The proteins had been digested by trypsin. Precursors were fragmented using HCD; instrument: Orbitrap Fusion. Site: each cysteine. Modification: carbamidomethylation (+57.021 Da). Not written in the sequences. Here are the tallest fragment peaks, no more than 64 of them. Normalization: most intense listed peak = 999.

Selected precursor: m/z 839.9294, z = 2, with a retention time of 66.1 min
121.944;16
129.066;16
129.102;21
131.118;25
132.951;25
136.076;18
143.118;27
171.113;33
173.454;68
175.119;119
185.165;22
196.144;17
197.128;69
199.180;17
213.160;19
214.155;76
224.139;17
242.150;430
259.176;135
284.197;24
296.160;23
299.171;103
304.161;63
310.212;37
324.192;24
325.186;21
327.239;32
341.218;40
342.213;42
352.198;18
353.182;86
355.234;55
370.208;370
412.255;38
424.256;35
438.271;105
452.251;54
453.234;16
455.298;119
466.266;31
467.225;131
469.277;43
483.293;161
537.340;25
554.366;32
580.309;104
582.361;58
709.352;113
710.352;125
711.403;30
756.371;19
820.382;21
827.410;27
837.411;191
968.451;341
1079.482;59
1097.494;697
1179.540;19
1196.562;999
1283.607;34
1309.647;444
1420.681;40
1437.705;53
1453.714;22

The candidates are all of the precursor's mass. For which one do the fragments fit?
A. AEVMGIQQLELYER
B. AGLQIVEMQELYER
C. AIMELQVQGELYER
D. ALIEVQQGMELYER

AGLQIVEMQELYER, listed as B.

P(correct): 0.99
Matched peaks:
- 175.119: y1
- 304.161: y2
- 467.225: y3
- 580.309: y4
- 709.352: y5
- 837.411: y6
- 968.451: y7
- 1097.494: y8
- 1196.562: y9
- 1309.647: y10
- 1437.705: y11
- 129.066: b2
- 242.150: b3
- 370.208: b4
- 483.293: b5
- 582.361: b6
- 711.403: b7
- 820.382: y6-NH3
- 1079.482: y8-H2O
- 1179.540: y9-NH3
- 1420.681: y11-NH3
- 710.352: y11-H2O++
- 224.139: b3-H2O
- 352.198: b4-H2O
- 353.182: b4-NH3
- 466.266: b5-NH3
- 214.155: a3
- 342.213: a4
- 455.298: a5
- 554.366: a6
- 143.118: int(GL-CO)
- 171.113: int(GL)
- 185.165: int(IV-CO)
- 213.160: int(IV)
- 299.171: int(GLQ)
- 341.218: int(QIV)
- 355.234: int(LQI)
- 412.255: int(GLQI)
- 136.076: Y immonium